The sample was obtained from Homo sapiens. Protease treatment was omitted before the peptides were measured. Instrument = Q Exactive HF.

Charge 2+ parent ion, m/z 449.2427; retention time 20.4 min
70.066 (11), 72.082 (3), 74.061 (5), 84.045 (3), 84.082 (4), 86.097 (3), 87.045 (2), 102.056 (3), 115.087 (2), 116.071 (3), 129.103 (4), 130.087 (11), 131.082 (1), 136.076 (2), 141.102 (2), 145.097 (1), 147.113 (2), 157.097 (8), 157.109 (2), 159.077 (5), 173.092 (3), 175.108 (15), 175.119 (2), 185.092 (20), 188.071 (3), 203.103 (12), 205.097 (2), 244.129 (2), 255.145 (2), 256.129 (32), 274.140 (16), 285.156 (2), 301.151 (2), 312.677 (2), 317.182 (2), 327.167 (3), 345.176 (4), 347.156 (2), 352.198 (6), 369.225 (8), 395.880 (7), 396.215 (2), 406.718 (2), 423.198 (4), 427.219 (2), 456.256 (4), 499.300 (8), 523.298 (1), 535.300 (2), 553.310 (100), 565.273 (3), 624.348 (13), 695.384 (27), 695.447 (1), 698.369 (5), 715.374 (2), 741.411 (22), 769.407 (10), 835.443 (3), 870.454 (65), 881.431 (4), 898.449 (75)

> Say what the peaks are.
175.119 (y1 +R) | 369.225 (y3 +PP) | 456.256 (y4 +S) | 553.310 (y5 +P) | 624.348 (y6 +A) | 312.677 (y6^2) | 695.384 (y7 +A) | 203.103 (b2 +TT) | 274.140 (b3 +A) | 345.176 (b4 +A) | 157.109 (y1-H2O) | 255.145 (y2-NH3) | 352.198 (y3-NH3) | 535.300 (y5-H2O) | 185.092 (b2-H2O) | 256.129 (b3-H2O) | 327.167 (b4-H2O) | 74.061 (a1) | 175.108 (a2) | 317.182 (a4) | 145.097 (TA-CO internal) | 173.092 (TA internal) | 244.129 (TAA internal) | 70.066 (Imm-P)

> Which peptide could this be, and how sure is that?
TTAAPSPPR
Assignment confidence: firm, 99%
Runners-up: none

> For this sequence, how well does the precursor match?
We calculate m/z 449.2431, so the error is -0.8 ppm.

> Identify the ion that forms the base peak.
The peak at m/z 553.310 comes from y5, that is, the last 5 residues (PSPPR), charge 1+.